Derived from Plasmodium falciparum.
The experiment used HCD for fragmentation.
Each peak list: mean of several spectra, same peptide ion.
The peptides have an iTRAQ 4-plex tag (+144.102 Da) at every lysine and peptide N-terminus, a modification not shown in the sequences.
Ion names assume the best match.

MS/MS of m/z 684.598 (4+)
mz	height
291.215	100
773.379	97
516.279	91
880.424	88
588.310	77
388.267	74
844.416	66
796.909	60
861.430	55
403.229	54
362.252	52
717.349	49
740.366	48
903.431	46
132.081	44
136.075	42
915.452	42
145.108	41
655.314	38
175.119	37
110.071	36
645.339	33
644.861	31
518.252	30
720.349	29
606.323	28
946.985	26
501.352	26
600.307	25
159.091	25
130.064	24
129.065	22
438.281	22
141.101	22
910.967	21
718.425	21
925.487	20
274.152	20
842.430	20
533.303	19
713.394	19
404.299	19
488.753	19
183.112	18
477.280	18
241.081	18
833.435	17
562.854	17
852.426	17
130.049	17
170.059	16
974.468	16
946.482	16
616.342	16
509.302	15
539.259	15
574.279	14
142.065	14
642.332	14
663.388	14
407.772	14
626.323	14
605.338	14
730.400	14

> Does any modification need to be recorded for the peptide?
No, there is none to report.

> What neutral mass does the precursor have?
2734.363 Da, from (m/z − 1.00728) × 4.

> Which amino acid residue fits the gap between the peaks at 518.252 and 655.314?
The separation is 137.062, consistent with histidine (H) at residue mass 137.059.

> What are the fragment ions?
175.119 -> y1 +R | 403.229 -> y3 +LD | 518.252 -> y4 +D | 655.314 -> y5 +H | 880.424 -> y7 +PQ | 740.366 -> y12++ | 796.909 -> y13++ +L | 861.430 -> y14++ +E | 910.967 -> y15++ +V | 946.482 -> y16++ +A | 274.152 -> b1 +E | 516.279 -> b3 +IE | 773.379 -> b5 +QE | 844.416 -> b6 +A | 915.452 -> b7 +A | 852.426 -> y14-H2O++ | 626.323 -> b4-H2O | 110.071 -> Imm-H | 145.108 -> tag ion | 946.985 -> y16++ 13C

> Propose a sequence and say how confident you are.
1) EIEQEAAVELSQLRDPQHDLDR 0.99

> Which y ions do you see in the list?
y1, y3, y4, y5, y7, y12, y13, y14, y15 and y16.

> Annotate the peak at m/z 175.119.
The peak at m/z 175.119 is y1: the last residue (R), charge 1+.